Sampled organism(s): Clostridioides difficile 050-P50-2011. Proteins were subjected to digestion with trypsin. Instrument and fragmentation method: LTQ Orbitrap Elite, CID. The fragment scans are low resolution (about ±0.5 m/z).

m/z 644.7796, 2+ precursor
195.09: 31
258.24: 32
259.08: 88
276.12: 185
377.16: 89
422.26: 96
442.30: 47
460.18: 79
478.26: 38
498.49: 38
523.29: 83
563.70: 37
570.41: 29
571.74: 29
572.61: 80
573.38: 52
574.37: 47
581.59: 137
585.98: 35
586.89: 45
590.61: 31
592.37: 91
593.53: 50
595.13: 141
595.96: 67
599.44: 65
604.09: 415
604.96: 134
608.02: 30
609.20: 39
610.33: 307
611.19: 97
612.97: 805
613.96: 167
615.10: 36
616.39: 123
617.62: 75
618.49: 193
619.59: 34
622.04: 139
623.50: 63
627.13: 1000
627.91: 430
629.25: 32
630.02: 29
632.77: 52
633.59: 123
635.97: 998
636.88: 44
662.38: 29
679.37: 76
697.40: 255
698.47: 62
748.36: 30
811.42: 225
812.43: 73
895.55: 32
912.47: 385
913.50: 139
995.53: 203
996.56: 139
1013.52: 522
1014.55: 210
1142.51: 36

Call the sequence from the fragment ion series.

Precursor: m/z 644.7796; charge: 2+; neutral mass: 1287.545 Da.

y-ion series, C-terminus onward, starting at 19.018 (water plus a proton):
y? 422.26: +403.24 = a gap of unknown composition
y? 523.29: +101.03 = T
y? 610.33: +87.04 = S
y? 697.40: +87.07 = S
y? 811.42: +114.02 = N
y? 912.47: +101.05 = T
y? 1013.52: +101.05 = T
Difference between MH+ and the last y ion: 275.03 = possibly F + K/Q, or K/Q + M(+15.99) (order not shown)

b ladder as read from the N-terminus, with a proton (1.007) as the base:
b2 276.12: +275.11 = possibly F + K/Q, or K/Q + M(+15.99) (order not shown)
b3 377.16: +101.04 = T
b4 478.26: +101.10 = T
b? 1142.51: +664.25 = a gap of unknown composition
Going from the last b ion to the whole peptide (MH+ minus water): 128.03 = K/Q

Joining the ladders at b 1142.51 and y 422.26: 275.21 = possibly F + K/Q, or K/Q + M(+15.99) (order not shown)

From these steps alone: <275.11>TTNSST<275.21>(K/Q).

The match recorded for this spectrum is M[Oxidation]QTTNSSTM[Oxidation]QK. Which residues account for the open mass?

- M[Oxidation]Q: calculated 275.094, observed 275.11
- M[Oxidation]Q: calculated 275.094, observed 275.21
The whole peptide comes to 1287.544 Da, against 1287.545 measured.

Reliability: 0.99
Matched peaks: 259.08 -> b2-NH3, 276.12 -> b2, 377.16 -> b3, 422.26 -> y3, 460.18 -> b4-H2O, 478.26 -> b4, 523.29 -> y4, 592.37 -> b5 or y5-H2O, 610.33 -> y5, 611.19 -> y5+i, 635.97 -> p-H2O²⁺, 662.38 -> b6-NH3, 697.40 -> y6, 698.47 -> y6+i, 748.36 -> b7-H2O, 811.42 -> y7, 812.43 -> y7+i, 912.47 -> y8, 913.50 -> y8+i, 995.53 -> y9-H2O, 996.56 -> y9-H2O+i, 1013.52 -> y9, 1014.55 -> y9+i, 1142.51 -> b10